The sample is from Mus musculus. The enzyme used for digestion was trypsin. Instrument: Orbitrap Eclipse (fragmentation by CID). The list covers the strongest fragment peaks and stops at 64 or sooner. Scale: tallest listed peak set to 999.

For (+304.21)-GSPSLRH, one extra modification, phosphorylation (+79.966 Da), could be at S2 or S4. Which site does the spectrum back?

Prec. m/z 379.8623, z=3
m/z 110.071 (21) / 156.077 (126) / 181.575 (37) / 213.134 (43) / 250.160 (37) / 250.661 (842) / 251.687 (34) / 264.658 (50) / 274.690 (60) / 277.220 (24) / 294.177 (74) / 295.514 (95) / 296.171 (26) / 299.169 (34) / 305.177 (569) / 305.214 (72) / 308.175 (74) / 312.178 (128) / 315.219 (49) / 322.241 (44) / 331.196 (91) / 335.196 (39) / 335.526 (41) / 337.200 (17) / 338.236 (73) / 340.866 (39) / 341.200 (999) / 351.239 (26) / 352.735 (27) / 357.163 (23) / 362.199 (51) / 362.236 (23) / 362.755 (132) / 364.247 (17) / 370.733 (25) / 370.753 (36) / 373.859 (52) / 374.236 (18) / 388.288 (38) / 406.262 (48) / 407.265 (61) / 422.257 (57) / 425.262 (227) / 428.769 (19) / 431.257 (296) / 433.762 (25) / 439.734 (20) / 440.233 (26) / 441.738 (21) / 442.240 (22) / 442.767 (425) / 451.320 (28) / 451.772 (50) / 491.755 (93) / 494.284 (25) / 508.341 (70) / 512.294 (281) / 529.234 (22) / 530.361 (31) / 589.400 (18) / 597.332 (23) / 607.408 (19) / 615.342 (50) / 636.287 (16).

The site that agrees with y5++ at 305.177, y4 at 512.294 and b2 at 529.234 is S2 and not S4. Modified at S2: (+304.21)-GS(+79.97)PSLRH.

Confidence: 99%
Interpreted peaks:
ion	m/z
immonium H	110.07
y1	156.08
y3++	213.13
y5-H2O++	296.17
y5++	305.18
cleaved tag	305.21
y2	312.18
b1	362.24
precursor-H2O+++	373.86
y3	425.26
b2-H3PO4	431.26
b6-H3PO4++	442.77
b6++	491.76
y4-H2O	494.28
y4	512.29
b2	529.23
b4-H3PO4	615.34